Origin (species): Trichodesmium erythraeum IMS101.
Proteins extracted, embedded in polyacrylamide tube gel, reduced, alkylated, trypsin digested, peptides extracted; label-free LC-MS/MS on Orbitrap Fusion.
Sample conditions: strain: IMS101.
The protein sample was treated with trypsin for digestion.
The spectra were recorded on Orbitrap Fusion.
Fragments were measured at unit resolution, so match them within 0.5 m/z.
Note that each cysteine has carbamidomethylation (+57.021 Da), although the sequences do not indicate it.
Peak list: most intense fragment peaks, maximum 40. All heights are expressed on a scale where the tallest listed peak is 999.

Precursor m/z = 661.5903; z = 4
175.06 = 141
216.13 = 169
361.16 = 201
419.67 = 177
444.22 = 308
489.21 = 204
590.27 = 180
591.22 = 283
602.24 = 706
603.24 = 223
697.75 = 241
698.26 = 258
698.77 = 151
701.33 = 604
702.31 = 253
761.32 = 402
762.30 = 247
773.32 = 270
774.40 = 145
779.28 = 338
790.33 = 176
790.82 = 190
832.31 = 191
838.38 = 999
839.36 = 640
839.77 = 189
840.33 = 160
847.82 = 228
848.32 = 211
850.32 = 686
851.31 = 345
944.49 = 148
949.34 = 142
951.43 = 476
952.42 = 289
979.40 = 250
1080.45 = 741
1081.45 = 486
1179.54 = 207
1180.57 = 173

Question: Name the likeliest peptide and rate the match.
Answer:
- KSEVFSTAVDGQTNVEIHVLQGER, probability 0.99

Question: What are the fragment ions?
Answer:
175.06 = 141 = y1+
216.13 = 169 = b2+
361.16 = 201 = y3+
419.67 = 177 = y7++
444.22 = 308 = b4+
489.21 = 204 = y4+
590.27 = 180 = y10++
591.22 = 283 = b5+
602.24 = 706 = y5+
603.24 = 223 = y5+ isotope
697.75 = 241 = ?
698.26 = 258 = y12++
698.77 = 151 = ?
701.33 = 604 = y6+
702.31 = 253 = y6+ isotope
761.32 = 402 = ?
762.30 = 247 = ?
773.32 = 270 = b15-H2O++
774.40 = 145 = ?
779.28 = 338 = b7+
790.33 = 176 = ?
790.82 = 190 = y14++
832.31 = 191 = b8-H2O+
838.38 = 999 = y7+
839.36 = 640 = y7+ isotope
839.77 = 189 = ?
840.33 = 160 = ?
847.82 = 228 = y15++
848.32 = 211 = ?
850.32 = 686 = b8+
851.31 = 345 = b8+ isotope
944.49 = 148 = ?
949.34 = 142 = b9+
951.43 = 476 = y8+
952.42 = 289 = y8+ isotope
979.40 = 250 = ?
1080.45 = 741 = y9+
1081.45 = 486 = y9+ isotope
1179.54 = 207 = y10+
1180.57 = 173 = y10+ isotope

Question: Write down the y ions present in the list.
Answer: y1, y3, y4, y5, y6, y7, y8, y9, y10, y12, y14 and y15.

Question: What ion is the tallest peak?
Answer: Identity of m/z 838.38: y7+ - the last 7 residues (HVLQGER), charge 1+.